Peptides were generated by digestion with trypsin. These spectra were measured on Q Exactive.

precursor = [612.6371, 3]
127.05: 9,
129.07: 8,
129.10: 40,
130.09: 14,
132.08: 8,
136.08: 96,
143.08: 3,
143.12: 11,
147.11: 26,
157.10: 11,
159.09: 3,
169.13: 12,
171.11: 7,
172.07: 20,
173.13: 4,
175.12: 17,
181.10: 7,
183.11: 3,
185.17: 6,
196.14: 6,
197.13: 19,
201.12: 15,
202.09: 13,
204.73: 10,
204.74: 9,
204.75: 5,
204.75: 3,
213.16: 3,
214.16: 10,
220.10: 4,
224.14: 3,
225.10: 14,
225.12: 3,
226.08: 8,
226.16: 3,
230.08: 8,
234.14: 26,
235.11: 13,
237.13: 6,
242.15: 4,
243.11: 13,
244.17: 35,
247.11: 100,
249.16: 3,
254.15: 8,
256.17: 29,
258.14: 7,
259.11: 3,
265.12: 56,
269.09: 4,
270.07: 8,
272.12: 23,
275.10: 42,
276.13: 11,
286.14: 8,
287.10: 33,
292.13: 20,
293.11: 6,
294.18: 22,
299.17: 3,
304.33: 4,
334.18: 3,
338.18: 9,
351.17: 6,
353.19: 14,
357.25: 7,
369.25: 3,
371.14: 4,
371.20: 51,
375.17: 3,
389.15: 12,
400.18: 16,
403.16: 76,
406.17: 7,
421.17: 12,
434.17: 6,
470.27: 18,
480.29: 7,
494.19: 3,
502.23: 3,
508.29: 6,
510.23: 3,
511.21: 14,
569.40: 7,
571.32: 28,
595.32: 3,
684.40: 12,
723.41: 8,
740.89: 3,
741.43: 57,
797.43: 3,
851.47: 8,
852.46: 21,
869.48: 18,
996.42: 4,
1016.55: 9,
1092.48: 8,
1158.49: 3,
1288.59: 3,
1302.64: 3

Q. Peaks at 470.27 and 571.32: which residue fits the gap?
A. Observed difference: 101.05. Matching residue: threonine (T). Residue mass: 101.05.

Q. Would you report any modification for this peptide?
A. Modifications to report: none.

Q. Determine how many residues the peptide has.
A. The peptide is 16 residues long.

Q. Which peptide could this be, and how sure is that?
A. EYQLGNDFQGLTVHSK
Chance of being right: 0.99
Other contenders: none in contention

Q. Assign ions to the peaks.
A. 129.10 = y1-18, 130.09 = y1-17, 136.08 = imm Y, 143.12 = internal LG-28, 147.11 = y1, 171.11 = internal LG, 172.07 = internal GN, 173.13 = internal TV-28, 183.11 = internal TV-18, 201.12 = internal TV, 214.16 = internal QL-28, 225.10 = internal HS, 230.08 = internal ND, 234.14 = y2, 237.13 = internal VH, 242.15 = internal QL, 265.12 = a2, 275.10 = b2-18, 276.13 = internal FQ, 287.10 = internal GND, 292.13 = internal YQ, 293.11 = b2, 299.17 = internal QLG, 338.18 = internal TVH, 353.19 = y3-18, 371.20 = y3, 400.18 = internal LGND, 403.16 = b3-18, 421.17 = b3, 434.17 = internal GNDF, 470.27 = y4, 571.32 = y5, 684.40 = y6, 723.41 = y7-18, 741.43 = y7, 851.47 = y8-18, 852.46 = y8-17, 869.48 = y8, 1016.55 = y9, 1302.64 = y12

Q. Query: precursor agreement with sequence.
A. Using the theoretical m/z of 612.6356, one obtains an error of +2.4 ppm.

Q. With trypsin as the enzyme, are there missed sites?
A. None.

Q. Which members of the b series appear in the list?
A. b2 and b3.

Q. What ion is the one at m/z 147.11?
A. At m/z 147.11: y1, corresponding to the last residue (K), charge 1+.